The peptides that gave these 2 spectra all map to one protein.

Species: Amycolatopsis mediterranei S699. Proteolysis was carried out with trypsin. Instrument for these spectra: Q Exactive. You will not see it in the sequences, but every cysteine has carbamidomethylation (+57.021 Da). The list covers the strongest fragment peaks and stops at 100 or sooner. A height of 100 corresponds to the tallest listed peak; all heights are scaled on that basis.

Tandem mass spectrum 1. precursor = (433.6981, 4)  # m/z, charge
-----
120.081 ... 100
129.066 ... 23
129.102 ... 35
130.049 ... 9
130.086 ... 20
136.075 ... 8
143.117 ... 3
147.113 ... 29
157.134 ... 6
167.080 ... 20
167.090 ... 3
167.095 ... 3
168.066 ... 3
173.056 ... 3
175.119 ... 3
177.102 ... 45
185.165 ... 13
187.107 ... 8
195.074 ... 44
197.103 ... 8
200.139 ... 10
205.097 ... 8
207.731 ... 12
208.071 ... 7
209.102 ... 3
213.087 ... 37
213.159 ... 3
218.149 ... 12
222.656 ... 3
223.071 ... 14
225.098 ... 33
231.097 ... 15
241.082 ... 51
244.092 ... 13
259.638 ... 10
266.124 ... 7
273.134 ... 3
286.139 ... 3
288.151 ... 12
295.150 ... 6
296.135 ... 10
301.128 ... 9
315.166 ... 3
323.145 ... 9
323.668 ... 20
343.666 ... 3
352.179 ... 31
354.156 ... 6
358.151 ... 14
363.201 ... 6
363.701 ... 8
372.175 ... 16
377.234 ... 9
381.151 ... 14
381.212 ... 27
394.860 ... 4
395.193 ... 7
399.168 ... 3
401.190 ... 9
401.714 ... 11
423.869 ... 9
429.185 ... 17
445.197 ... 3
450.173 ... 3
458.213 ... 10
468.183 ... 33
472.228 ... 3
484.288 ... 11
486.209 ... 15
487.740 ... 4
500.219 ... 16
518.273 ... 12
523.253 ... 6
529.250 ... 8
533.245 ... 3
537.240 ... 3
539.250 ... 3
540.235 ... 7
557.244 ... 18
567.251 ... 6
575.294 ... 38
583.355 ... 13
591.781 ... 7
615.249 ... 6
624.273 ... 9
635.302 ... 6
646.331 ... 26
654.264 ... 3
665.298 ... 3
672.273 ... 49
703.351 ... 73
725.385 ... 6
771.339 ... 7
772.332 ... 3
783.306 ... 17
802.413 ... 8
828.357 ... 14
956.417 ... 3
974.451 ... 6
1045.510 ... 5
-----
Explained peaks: 120.081 immonium F, 703.351 y7+, 241.082 b2-H2O+, 177.102 int. GF-CO, 575.294 y5+, 129.102 y1-H2O+, 225.098 int. SH, 352.179 y7++, 147.113 y1+, 381.212 y3+, 646.331 y6+, 129.066 int. AG, 130.086 y1-NH3+, 323.668 y6++, 429.185 int. GFSH, 231.097 a2+, 358.151 int. GHY, 381.151 int. HAGD, 244.092 int. AGD, 218.149 y2+, 518.273 y4+, 288.151 y5++, 401.714 y8++, 200.139 y2-H2O+, 259.638 y4++, 296.135 int. SHA, 423.869 y13+++, 301.128 int. HY, 323.145 int. GAGH, 205.097 int. GF, 197.103 int. SH-CO, 802.413 y8+, 136.075 immonium Y, 266.124 int. HAG, 591.781 y12++, 635.302 y13++, 363.201 y3-H2O+, 523.253 y11++, 1045.510 y11+, 394.860 y12+++, 487.740 y10++, 343.666 y7-NH3++, 209.102 int. HA, 399.168 b8-H2O++, 173.056 int. GD, 273.134 int. HY-CO
Interpretation: EEGFSHAGDVGAGHYAK (0.99)

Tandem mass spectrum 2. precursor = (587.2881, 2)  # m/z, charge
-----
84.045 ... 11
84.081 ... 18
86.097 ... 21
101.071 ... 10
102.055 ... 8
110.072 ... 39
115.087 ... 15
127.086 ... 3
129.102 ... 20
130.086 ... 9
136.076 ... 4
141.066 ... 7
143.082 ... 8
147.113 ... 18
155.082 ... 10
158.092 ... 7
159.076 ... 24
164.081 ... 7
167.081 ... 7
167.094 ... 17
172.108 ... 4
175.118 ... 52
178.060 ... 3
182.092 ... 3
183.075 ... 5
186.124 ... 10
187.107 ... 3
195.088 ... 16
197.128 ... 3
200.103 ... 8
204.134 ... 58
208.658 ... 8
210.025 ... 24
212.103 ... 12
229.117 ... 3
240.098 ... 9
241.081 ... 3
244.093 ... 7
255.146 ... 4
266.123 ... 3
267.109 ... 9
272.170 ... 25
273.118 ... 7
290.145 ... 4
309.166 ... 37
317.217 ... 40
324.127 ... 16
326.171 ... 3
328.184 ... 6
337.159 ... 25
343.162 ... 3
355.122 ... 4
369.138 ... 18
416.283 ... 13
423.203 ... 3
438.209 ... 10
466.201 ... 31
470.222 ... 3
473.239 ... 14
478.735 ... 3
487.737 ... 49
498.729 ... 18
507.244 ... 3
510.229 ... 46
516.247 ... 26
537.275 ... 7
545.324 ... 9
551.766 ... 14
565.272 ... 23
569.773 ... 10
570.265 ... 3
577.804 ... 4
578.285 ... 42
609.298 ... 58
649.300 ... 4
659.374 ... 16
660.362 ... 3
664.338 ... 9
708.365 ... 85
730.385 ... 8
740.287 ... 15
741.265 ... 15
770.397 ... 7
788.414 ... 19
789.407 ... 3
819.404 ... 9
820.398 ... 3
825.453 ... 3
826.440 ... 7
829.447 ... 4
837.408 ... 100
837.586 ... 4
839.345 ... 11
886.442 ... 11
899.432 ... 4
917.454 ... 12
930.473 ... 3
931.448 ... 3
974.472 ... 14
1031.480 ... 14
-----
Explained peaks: 837.408 y7+, 708.365 y6+, 609.298 y5+, 175.118 y1+, 487.737 y8++, 510.229 y4+, 578.285 precursor-H2O++, 110.072 immonium H, 309.166 a4+, 466.201 b5+, 516.247 y9++, 337.159 b4+, 565.272 b6+, 195.088 int. GH, 324.127 int. GHE, 115.087 a2+, 551.766 y10++, 974.472 y8+, 1031.480 y9+, 84.045 immonium E-H2O, 438.209 a5+, 664.338 b7+, 267.109 int. HE, 819.404 y7-H2O+, 102.055 immonium E, 200.103 b3+, 143.082 b2+, 537.275 a6+, 158.092 y1-NH3+, 273.118 y2-NH3+, 328.184 int. EVV, 136.076 immonium Y, 172.108 a3+, 290.145 y2+, 507.244 y9-H2O++, 478.735 y8-H2O++, 266.123 int. AGH, 182.092 b3-H2O+, 229.117 int. EV
Interpretation: AAGHEVVGYDR (0.99)

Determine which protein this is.
6-phosphogluconate dehydrogenase-like protein (RAM_00015, A0A9R0NQ06).

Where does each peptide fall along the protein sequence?
AAGHEVVGYDR (21-31), EEGFSHAGDVGAGHYAK (150-166).

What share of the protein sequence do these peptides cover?
Coverage by residue: 28 of 295 (9%).